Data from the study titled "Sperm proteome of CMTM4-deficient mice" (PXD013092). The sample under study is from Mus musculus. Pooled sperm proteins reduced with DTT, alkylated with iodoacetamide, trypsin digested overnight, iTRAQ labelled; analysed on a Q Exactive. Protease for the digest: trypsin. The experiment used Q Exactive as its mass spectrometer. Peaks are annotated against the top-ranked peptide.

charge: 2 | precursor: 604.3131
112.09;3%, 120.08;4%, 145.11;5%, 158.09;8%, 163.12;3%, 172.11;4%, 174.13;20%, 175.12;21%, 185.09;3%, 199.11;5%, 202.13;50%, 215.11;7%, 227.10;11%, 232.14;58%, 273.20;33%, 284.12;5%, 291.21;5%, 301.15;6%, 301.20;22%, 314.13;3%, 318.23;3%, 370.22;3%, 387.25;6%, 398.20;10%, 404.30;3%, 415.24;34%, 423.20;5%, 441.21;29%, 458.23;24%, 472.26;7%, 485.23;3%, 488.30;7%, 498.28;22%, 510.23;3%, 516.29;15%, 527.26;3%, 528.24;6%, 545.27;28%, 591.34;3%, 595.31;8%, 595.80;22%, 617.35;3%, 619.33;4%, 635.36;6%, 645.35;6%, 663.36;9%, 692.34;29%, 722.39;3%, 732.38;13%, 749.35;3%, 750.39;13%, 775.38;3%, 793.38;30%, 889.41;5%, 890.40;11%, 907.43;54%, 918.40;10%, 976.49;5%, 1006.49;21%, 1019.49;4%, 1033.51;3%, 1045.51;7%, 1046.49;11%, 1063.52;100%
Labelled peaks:
- 175.12: y1+
- 232.14: y2+
- 458.23: y4+
- 545.27: y5+
- 692.34: y6+
- 793.38: y7+
- 907.43: y8+
- 1006.49: y9+
- 202.13: b1+
- 301.20: b2+
- 415.24: b3+
- 516.29: b4+
- 663.36: b5+
- 750.39: b6+
- 976.49: b8+
- 1033.51: b9+
- 158.09: y1-NH3+
- 215.11: y2-NH3+
- 441.21: y4-NH3+
- 527.26: y5-H2O+
- 528.24: y5-NH3+
- 775.38: y7-H2O+
- 889.41: y8-H2O+
- 890.40: y8-NH3+
- 498.28: b4-H2O+
- 645.35: b5-H2O+
- 732.38: b6-H2O+
- 174.13: a1+
- 273.20: a2+
- 387.25: a3+
- 488.30: a4+
- 635.36: a5+
- 722.39: a6+
- 595.31: precursor-H2O++
- 595.80: precursor-NH3++
- 185.09: int SP
- 199.11: int PE-CO
- 227.10: int PE
- 284.12: int PEG
- 314.13: int SPE
- 112.09: imm. R-NH3
- 120.08: imm. F
- 145.11: cleaved tag
Likeliest peptide: [+144.1021]-GVNTFSPEGR
Probability: 99%
Calculated monoisotopic mass: 1206.6115 Da
Error: +0.1 ppm
Cleavages seen: 8 of 9
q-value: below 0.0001
Species: Mus musculus
Measured neutral mass: 1206.612 Da
Residues the ladder does not order: P7-E8